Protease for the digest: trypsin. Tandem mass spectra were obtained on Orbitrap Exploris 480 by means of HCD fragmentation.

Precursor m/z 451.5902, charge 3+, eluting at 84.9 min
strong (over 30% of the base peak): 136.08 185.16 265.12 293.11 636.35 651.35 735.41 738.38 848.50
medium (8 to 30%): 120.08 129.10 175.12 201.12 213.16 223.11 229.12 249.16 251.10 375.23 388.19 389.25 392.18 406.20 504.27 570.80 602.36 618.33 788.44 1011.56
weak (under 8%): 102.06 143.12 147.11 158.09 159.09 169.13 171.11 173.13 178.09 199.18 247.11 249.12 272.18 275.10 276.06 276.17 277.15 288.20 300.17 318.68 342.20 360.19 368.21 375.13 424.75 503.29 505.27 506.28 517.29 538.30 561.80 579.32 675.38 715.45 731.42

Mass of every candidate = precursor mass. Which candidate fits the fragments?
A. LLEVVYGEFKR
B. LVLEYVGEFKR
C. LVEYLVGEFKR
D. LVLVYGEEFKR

(C)

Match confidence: 0.99
Fragment ions: 102.06 immonium E | 120.08 immonium F | 136.08 immonium Y | 158.09 y1-NH3 | 175.12 y1 | 185.16 a2 | 201.12 internal VE-CO | 213.16 b2 | 229.12 internal VE | 249.16 internal YL-CO | 265.12 internal EY-CO | 275.10 internal EY-H2O | 277.15 internal YL | 293.11 internal EY | 318.68 y5^2 | 342.20 b3 | 368.21 y6^2 | 388.19 internal EYL-H2O | 392.18 internal VEY | 406.20 internal EYL | 424.75 y7^2 | 505.27 b4 | 506.28 y8^2 | 561.80 y9-H2O^2 | 570.80 y9^2 | 579.32 y4 | 618.33 y5-H2O | 636.35 y5 | 735.41 y6 | 848.50 y7 | 1011.56 y8